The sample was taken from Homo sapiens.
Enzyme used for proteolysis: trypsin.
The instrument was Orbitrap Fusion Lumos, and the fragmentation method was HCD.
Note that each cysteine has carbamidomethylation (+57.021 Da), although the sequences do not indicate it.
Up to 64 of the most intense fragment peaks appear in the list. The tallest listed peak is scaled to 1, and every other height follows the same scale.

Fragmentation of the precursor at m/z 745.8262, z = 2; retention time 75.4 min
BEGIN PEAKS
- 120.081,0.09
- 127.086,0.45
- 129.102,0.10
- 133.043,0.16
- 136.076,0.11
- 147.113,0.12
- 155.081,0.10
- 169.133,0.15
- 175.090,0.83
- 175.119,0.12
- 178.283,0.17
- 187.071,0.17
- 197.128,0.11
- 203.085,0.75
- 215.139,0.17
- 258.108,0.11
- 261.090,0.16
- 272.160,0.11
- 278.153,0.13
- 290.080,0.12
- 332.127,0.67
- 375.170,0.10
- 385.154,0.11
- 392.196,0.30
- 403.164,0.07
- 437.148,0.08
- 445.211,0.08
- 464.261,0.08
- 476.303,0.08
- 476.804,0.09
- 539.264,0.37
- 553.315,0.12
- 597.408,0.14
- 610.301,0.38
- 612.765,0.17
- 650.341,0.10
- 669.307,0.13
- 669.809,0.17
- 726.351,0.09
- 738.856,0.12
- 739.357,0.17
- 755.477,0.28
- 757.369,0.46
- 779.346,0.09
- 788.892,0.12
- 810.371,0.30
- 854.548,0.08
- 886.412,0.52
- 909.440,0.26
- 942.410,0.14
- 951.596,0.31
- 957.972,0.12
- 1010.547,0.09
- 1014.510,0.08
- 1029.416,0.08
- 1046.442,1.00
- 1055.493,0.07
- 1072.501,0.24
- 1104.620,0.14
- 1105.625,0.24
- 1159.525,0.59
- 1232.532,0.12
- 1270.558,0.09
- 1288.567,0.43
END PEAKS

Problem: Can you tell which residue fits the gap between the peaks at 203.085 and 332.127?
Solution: The difference is 129.042, which corresponds to glutamate (E), residue mass 129.043.

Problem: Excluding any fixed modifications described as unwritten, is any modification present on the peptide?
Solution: Modifications to report: none.

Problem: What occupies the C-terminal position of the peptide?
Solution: Lysine (K)

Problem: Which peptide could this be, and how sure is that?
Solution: {"AMELCEFAFNMK": 0.99}

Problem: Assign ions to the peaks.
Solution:
imm. F 120.081
y1-H2O 129.102
imm. C(cam) 133.043
y1 147.113
a2 175.090
b2 203.085
int(ME) 261.090
y2 278.153
int(CE) 290.080
b3 332.127
y3-NH3 375.170
int(ELC-H2O) 385.154
y3 392.196
int(ELC) 403.164
int(CEF) 437.148
b4 445.211
y4 539.264
y5 610.301
y6 757.369
y7 886.412
y8-NH3 1029.416
y8 1046.442
y9 1159.525
y10-H2O 1270.558
y10 1288.567

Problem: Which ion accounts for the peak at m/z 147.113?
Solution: The ion observed at m/z 147.113 is y1. It represents the last residue (K), charge 1+.

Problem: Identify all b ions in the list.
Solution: b2, b3 and b4.

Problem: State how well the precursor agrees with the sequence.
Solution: The theoretical m/z is 745.8275, which gives an error of -1.7 ppm.

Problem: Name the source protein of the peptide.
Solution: Mothers against decapentaplegic homolog 3 (SMAD3, P84022), residues 105 to 116.